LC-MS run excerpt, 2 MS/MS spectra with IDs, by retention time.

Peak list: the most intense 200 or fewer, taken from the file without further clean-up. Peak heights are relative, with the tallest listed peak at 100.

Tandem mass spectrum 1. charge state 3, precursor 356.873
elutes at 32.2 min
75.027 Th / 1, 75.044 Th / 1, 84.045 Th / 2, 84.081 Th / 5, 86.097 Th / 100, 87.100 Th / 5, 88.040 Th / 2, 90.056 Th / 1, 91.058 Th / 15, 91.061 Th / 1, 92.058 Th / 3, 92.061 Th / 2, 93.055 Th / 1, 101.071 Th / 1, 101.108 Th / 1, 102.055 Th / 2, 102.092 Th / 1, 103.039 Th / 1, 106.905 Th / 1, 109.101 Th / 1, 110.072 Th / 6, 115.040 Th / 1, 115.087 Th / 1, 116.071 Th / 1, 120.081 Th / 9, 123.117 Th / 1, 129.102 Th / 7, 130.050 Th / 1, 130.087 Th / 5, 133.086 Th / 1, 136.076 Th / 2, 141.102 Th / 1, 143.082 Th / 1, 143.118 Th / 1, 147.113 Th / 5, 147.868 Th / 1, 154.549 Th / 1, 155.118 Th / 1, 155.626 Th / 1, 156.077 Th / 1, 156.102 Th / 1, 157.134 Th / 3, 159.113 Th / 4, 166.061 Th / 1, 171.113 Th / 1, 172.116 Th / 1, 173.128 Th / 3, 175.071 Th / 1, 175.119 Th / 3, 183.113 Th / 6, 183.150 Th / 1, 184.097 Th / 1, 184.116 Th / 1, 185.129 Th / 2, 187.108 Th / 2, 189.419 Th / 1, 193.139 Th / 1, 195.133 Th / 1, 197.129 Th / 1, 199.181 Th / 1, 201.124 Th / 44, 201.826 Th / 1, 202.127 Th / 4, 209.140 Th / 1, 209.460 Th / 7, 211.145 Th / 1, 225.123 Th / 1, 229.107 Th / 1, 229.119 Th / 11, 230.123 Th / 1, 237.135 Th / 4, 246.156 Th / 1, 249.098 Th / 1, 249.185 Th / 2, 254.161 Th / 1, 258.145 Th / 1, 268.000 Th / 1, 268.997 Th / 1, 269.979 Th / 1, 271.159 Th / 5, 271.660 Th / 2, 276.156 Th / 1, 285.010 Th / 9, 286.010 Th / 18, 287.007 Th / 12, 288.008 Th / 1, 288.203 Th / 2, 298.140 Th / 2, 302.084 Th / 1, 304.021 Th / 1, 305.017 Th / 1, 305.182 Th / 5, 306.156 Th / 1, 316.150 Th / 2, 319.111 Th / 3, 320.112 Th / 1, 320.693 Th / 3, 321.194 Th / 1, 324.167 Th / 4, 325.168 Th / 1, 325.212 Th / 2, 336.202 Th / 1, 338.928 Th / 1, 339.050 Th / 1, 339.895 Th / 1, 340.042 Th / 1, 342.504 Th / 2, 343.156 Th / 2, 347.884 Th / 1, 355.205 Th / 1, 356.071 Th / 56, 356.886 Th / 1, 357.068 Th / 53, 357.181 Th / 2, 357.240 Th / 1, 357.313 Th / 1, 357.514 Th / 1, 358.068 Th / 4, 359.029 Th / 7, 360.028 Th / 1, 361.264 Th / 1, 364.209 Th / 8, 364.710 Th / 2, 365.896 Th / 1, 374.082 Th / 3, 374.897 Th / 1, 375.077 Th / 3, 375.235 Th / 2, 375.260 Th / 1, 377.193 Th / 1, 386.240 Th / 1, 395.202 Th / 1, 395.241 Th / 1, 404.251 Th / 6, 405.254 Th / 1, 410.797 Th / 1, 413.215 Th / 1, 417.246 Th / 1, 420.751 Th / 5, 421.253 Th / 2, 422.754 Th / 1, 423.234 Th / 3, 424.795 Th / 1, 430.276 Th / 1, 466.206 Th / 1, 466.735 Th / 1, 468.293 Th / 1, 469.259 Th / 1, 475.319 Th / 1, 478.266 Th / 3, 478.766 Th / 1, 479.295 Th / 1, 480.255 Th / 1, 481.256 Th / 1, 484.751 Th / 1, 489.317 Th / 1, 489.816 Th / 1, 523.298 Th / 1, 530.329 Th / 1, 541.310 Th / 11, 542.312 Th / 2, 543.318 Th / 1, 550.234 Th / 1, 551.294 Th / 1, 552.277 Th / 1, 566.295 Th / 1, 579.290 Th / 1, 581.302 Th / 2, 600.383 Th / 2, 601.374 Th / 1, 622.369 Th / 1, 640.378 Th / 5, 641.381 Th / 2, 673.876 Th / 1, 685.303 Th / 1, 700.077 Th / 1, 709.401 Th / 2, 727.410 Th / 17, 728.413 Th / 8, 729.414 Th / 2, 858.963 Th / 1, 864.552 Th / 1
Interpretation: LDLSVHVGTK [99%]
Explained intensity: 52%
Bond coverage: 8 of 9
Measured neutral mass: 1067.597 Da
Identified fragments: {"147.113": "y1", "305.182": "y3", "404.251": "y4", "541.310": "y5", "271.159": "y5++", "640.378": "y6", "320.693": "y6++", "727.410": "y7", "364.209": "y7++", "420.751": "y8++", "478.266": "y9++", "229.119": "b2", "129.102": "y1-H2O", "130.087": "y1-NH3", "116.071": "y2-NH3++", "386.240": "y4-H2O", "523.298": "y5-H2O", "622.369": "y6-H2O", "709.401": "y7-H2O", "355.205": "y7-H2O++", "469.259": "y9-H2O++", "201.124": "a2", "159.113": "int(SV-CO)", "187.108": "int(SV)", "209.140": "int(VH-CO)", "237.135": "int(VH)", "258.145": "int(VGT)", "298.140": "int(DLS-H2O)", "306.156": "int(SVH-H2O)", "316.150": "int(DLS)", "324.167": "int(SVH)", "336.202": "int(VHV)", "395.202": "int(HVGT)", "423.234": "int(SVHV)", "84.081": "imm K-NH3", "86.097": "imm L/I", "88.040": "imm D", "101.108": "imm K", "110.072": "imm H", "87.100": "imm L/I iso1", "202.127": "a2 iso1", "230.123": "b2 iso1", "271.660": "y5++ iso1", "321.194": "y6++ iso1", "325.168": "int(SVH) iso1", "364.710": "y7++ iso1", "405.254": "y4 iso1", "421.253": "y8++ iso1", "478.766": "y9++ iso1", "542.312": "y5 iso1", "543.318": "y5 iso2", "641.381": "y6 iso1", "728.413": "y7 iso1", "729.414": "y7 iso2"}

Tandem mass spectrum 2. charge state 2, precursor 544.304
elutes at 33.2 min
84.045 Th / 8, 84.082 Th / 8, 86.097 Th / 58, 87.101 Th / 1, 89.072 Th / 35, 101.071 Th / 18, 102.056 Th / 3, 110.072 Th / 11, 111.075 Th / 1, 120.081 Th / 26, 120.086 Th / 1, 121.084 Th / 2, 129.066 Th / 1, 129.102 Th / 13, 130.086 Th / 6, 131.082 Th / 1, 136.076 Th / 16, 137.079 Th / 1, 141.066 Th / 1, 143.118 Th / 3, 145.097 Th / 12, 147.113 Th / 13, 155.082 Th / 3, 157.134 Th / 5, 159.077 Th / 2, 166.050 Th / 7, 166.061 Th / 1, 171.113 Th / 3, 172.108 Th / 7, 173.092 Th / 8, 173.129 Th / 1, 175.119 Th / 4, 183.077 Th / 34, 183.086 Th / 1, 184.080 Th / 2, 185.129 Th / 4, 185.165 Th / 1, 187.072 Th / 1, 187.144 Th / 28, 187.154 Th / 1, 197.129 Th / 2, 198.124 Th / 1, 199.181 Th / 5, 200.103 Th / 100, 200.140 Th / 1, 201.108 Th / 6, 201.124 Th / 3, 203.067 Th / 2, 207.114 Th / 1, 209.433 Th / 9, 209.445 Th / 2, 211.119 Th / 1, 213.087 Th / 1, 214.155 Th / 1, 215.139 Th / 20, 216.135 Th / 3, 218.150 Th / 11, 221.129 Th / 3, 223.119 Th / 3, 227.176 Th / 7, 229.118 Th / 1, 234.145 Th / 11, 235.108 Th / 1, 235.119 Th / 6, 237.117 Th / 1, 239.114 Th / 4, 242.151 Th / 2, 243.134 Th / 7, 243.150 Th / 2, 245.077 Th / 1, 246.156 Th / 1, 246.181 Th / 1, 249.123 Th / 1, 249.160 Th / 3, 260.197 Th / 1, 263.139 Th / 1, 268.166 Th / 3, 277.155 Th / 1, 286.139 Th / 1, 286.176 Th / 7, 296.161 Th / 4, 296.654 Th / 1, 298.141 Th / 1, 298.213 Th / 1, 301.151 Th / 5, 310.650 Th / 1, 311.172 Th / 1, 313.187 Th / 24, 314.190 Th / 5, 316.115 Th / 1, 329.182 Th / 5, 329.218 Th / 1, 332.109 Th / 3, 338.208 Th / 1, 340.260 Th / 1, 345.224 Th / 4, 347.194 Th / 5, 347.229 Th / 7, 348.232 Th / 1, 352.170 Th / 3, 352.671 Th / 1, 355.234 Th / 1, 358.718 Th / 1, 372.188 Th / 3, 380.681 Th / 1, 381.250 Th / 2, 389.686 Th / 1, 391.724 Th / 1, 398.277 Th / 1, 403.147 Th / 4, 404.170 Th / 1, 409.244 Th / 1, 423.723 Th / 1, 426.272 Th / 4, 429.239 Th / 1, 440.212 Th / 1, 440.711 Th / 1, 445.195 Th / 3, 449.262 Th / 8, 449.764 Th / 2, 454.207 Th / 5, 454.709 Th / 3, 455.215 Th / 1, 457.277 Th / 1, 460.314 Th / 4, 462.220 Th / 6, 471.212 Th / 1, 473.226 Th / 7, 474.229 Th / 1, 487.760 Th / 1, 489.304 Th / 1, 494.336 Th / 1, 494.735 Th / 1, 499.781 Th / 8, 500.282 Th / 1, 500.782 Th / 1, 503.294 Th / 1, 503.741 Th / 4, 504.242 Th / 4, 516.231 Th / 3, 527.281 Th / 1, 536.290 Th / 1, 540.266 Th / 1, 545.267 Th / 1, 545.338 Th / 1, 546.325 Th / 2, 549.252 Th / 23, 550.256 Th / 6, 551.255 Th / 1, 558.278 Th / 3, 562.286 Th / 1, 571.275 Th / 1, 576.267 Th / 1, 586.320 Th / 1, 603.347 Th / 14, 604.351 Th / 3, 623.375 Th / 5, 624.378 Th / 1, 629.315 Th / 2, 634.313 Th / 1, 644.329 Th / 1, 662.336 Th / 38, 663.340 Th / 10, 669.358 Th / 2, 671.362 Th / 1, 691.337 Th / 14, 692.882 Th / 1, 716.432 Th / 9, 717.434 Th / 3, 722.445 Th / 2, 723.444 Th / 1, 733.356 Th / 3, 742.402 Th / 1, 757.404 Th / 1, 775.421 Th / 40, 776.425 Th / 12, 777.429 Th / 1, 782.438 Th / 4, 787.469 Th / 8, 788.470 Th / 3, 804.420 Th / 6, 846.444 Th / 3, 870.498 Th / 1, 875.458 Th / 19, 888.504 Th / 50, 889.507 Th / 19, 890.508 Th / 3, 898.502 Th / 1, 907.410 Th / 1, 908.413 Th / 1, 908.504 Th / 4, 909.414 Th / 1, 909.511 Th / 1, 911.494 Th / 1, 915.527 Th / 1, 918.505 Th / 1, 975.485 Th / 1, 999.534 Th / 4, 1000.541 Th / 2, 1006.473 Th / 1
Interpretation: AQLLLSDEAK [99%]
Explained intensity: 54%
Bond coverage: 8 of 9
Measured neutral mass: 1086.593 Da
Identified fragments: {"147.113": "y1", "218.150": "y2", "347.194": "y3", "462.220": "y4", "549.252": "y5", "662.336": "y6", "775.421": "y7", "888.504": "y8", "200.103": "b2", "313.187": "b3", "426.272": "b4", "129.102": "y1-H2O", "130.086": "y1-NH3", "200.140": "y2-H2O", "201.124": "y2-NH3", "329.182": "y3-H2O", "445.195": "y4-NH3", "644.329": "y6-H2O", "757.404": "y7-H2O", "870.498": "y8-H2O", "999.534": "y9-NH3", "499.781": "y9-H2O++", "183.077": "b2-NH3", "296.161": "b3-NH3", "409.244": "b4-NH3", "172.108": "a2", "398.277": "a4", "199.181": "int(LL-CO)", "203.067": "int(SD)", "214.155": "int(QL-CO)", "227.176": "int(LL)", "242.151": "int(QL)", "245.077": "int(DE)", "316.115": "int(DEA)", "332.109": "int(SDE)", "340.260": "int(LLL)", "355.234": "int(QLL)", "403.147": "int(SDEA)", "84.045": "imm E-H2O", "84.082": "imm K-NH3", "86.097": "imm L/I", "101.071": "imm Q", "102.056": "imm E", "87.101": "imm L/I iso1", "184.080": "b2-NH3 iso1", "201.108": "b2 iso1", "314.190": "b3 iso1", "500.282": "y9-H2O++ iso1", "500.782": "y9-H2O++ iso2", "550.256": "y5 iso1", "551.255": "y5 iso2", "663.340": "y6 iso1", "776.425": "y7 iso1", "777.429": "y7 iso2", "889.507": "y8 iso1", "890.508": "y8 iso2", "1000.541": "y9-NH3 iso1"}

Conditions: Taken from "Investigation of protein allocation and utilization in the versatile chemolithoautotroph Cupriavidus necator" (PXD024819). This sample is of Cupriavidus necator H16 origin. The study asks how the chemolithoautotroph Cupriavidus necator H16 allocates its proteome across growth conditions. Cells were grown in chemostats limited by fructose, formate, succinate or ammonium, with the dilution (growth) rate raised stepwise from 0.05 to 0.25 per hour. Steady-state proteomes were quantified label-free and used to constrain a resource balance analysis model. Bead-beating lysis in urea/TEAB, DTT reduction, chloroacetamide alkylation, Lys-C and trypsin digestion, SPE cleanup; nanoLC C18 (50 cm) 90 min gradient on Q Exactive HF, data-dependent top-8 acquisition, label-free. Digestion enzyme: trypsin. The instrument in this experiment was Q Exactive HF; ions were fragmented by HCD.